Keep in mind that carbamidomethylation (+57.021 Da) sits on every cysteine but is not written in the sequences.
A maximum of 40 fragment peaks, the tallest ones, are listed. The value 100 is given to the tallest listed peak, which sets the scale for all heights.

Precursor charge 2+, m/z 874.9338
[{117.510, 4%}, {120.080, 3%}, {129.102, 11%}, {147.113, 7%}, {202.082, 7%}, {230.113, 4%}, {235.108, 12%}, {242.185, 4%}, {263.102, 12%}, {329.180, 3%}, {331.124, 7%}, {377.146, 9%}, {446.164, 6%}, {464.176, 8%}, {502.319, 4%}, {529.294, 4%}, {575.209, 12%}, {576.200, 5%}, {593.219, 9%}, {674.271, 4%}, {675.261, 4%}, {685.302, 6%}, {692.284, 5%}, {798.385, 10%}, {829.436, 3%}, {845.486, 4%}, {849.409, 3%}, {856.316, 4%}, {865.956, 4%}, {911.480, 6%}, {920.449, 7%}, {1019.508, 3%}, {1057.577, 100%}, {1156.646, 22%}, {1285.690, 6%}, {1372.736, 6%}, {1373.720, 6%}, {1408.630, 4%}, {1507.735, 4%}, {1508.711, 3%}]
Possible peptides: {"DFNSEVPDTLEELIK": "secure, 99%"}
Modified residues: none | Calculated mass: 1747.8516 Da | Mass error: +0.8 ppm | Backbone bonds with an ion: 8 of 14 | Species: Bacteroides intestinalis | Residues the ladder does not order: D1-F2, P7-D8, T9-E11, E12-I14
What each peak is: 1057.58 (y9) | 1156.65 (y10) | 575.21 (b5-H2O) | 263.10 (b2) | 235.11 (a2) | 129.10 (y1-H2O) | 593.22 (b5) | 377.15 (b3) | 464.18 (b4) | 202.08 (int(NS)) | 331.12 (int(NSE)) | 147.11 (y1) | 1285.69 (y11) | 685.30 (int(PDTLEE)) | 1372.74 (y12) | 446.16 (b4-H2O) | 576.20 (b5-NH3) | 692.28 (b6) | 674.27 (b6-H2O) | 675.26 (b6-NH3) | 529.29 (y9^2+) | 242.19 (y2-H2O) | 502.32 (y4) | 845.49 (y7) | 120.08 (immonium F)

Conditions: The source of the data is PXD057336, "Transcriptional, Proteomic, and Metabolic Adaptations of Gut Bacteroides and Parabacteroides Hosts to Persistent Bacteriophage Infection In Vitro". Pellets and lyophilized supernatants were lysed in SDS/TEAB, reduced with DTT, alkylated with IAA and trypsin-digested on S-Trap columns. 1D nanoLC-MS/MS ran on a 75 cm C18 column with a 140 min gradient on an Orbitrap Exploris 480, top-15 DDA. The proteins underwent trypsin digestion. Spectra were acquired by HCD fragmentation; the instrument was Orbitrap Exploris 480.